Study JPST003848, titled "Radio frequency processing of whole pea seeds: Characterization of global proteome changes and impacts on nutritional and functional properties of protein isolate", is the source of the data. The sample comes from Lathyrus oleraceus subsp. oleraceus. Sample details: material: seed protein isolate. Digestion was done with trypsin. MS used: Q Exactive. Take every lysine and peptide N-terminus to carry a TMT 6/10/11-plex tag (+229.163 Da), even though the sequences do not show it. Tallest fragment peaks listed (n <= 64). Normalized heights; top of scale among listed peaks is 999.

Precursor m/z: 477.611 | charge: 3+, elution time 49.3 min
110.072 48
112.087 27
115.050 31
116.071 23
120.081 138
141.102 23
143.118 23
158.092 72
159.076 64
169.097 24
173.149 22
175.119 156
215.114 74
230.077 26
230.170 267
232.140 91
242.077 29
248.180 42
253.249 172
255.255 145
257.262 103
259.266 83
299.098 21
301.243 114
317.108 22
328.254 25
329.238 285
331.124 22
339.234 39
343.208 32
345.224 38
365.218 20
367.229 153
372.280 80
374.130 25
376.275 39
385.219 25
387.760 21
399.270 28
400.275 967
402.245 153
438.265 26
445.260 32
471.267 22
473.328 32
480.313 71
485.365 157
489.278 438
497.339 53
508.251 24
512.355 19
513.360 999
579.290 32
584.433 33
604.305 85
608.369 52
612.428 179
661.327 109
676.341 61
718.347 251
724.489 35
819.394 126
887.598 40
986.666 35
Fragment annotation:
y1	175.119
y2	232.140
y3	345.224
y4	402.245
y5	489.278
y6	604.305
y7	661.327
y8	718.347
y9	819.394
b1	329.238
b2	400.275
b3	513.360
b4	612.428
y1-17	158.092
y2-17	215.114
y4-17	385.219
y5-18	471.267
a1	301.243
a2	372.280
a3	485.365
a4	584.433
internal-GG	115.050
internal-TG	159.076
internal-GGD	230.077
internal-GGDS	317.108
internal-TGGD	331.124
imm. R-17	112.087
intact tag	230.170
Putative peptide: VALVTGGDSGIGR (high)
Calculated mass: 1429.8092 Da | Matched intensity: 73% | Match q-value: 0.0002 | Source protein: NADPH-dependent aldehyde reductase 1 (KIW84_040221, A0A9D4X4R2) | Protein's organism: Pisum sativum
Probable second peptide in the scan: HLQFPAFADR (3+, m/z 477.60): b2 480.313, y4 508.251, y5 579.290, b3 608.369, y6 676.341